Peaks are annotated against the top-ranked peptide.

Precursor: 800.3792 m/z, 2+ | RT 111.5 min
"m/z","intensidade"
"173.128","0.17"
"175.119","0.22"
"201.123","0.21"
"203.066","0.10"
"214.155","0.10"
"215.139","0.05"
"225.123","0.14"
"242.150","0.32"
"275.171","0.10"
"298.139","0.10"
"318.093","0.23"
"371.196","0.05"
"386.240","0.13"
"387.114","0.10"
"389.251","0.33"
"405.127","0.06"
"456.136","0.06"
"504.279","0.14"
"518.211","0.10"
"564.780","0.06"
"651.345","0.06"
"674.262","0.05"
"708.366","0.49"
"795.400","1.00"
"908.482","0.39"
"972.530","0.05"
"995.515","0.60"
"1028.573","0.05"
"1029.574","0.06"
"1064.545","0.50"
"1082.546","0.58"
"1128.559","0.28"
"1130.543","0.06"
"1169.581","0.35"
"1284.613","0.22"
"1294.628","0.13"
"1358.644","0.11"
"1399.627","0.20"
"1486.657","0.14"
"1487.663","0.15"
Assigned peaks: {"175.119": "y1 +R", "389.251": "y3 +LT", "504.279": "y4 +D", "651.345": "y5 +F", "708.366": "y6 +G", "795.400": "y7 +S", "908.482": "y8 +L", "995.515": "y9 +S", "1082.546": "y10 +S", "1169.581": "y11 +S", "1284.613": "y12 +D", "1399.627": "y13 +D", "1486.657": "y14 +S", "201.123": "b2 +LS", "518.211": "b5 +DDS", "1064.545": "y10-H2O", "298.139": "b3-H2O", "674.262": "b7-H2O", "173.128": "a2", "203.066": "internal SD", "215.139": "internal LT", "318.093": "internal SDD", "405.127": "internal SDDS", "1487.663": "y14 13C"}
Possible identities: {"LSDDSSSLSGFDLTR": 0.99}
Modified residues: none
Molecular formula: C66H106N18O28
Mass error: +0.9 ppm
Cleavages seen: 13 of 14
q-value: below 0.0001
Source protein: Putative siderophore biosynthesis protein IucC (iucC, Q6MMQ2)
Location: 455-469
Order not shown by the fragments: L13-T14

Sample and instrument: The study tests whether the histone-fold protein Bd0055 is an abundant chromatin component in the predatory bacterium Bdellovibrio bacteriovorus. Label-free proteomics was done on whole cell extracts of attack-phase cells and on sucrose-gradient fractions (soluble top fraction versus nucleoid fraction) to measure protein abundance and nucleoid enrichment. This deposit holds whole cell extract runs and top-fraction runs, each in duplicate. Sample details: organism: Bdellovibrio bacteriovorus; material: cells; extract: whole cell extract; method: Q Exactive, HCD, 120 min gradient. Protein digestion was performed with trypsin. Fragmentation method: HCD.